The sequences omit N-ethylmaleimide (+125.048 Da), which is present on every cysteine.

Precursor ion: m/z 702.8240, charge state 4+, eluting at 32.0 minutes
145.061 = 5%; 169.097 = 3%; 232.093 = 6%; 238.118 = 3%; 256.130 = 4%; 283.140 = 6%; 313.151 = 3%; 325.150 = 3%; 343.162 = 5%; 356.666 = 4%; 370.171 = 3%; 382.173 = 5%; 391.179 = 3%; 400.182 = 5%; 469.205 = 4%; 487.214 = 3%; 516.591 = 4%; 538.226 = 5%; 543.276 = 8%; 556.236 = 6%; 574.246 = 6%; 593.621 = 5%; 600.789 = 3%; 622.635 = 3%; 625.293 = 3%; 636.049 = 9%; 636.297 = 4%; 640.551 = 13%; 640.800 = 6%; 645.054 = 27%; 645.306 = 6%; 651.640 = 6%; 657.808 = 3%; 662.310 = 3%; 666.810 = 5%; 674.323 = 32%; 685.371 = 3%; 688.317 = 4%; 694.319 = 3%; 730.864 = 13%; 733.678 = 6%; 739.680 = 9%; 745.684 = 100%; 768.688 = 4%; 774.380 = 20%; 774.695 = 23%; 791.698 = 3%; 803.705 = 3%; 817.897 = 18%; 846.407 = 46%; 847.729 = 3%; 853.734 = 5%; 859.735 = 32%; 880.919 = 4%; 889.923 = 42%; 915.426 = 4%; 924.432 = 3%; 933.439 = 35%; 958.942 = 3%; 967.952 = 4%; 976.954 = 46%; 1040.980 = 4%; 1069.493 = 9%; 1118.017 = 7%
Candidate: SGSPASSPGQSSSGSSIFDRPSASSHSTR 0.99
Modifications: none | Formula: C112H178N38O47 | Monoisotopic mass: 2807.2707 Da | Error: -1.3 ppm | Bond coverage: 17 of 28 | Neutral mass: 2807.267 Da
Interpreted peaks: y(6) (674.323) | y(10)²⁺ (543.276) | y(11)²⁺ (600.789) | y(13)²⁺ (730.864) | y(14)²⁺ (774.380) | y(14)³⁺ (516.591) | y(15)²⁺ (817.897) | y(16)²⁺ (846.407) | y(17)²⁺ (889.923) | y(17)³⁺ (593.621) | y(18)²⁺ (933.439) | y(18)³⁺ (622.635) | y(19)²⁺ (976.954) | y(19)³⁺ (651.640) | y(20)²⁺ (1040.980) | y(20)³⁺ (694.319) | y(21)²⁺ (1069.493) | y(22)²⁺ (1118.017) | y(22)³⁺ (745.684) | y(23)³⁺ (774.695) | y(24)³⁺ (803.705) | y(26)³⁺ (859.735) | y(26)⁴⁺ (645.054) | y(27)⁴⁺ (666.810) | b(2) (145.061) | b(3) (232.093) | b(5) (400.182) | b(6) (487.214) | b(7) (574.246) | y(17)-H2O²⁺ (880.919) | y(18)-H2O²⁺ (924.432) | y(19)-H2O²⁺ (967.952) | b(5)-H2O (382.173) | b(6)-H2O (469.205) | b(7)-H2O (556.236) | PA internal (169.097) | SPA-H2O internal (238.118) | SPA internal (256.130) | PGQ internal (283.140) | GSPA internal (313.151) | SPAS internal (343.162) | SPGQ internal (370.171) | y(26)⁴⁺ iso1 (645.306)

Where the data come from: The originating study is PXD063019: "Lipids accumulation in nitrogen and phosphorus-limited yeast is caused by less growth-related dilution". Species listed for the study: Yarrowia lipolytica and Rhodotorula toruloides. Conditions of this sample: strain: IFO0880; material: cells; method: label-free data-dependent acquisition, Orbitrap Fusion Lumos. Peptides were produced with trypsin as the protease. The experiment used HCD for fragmentation.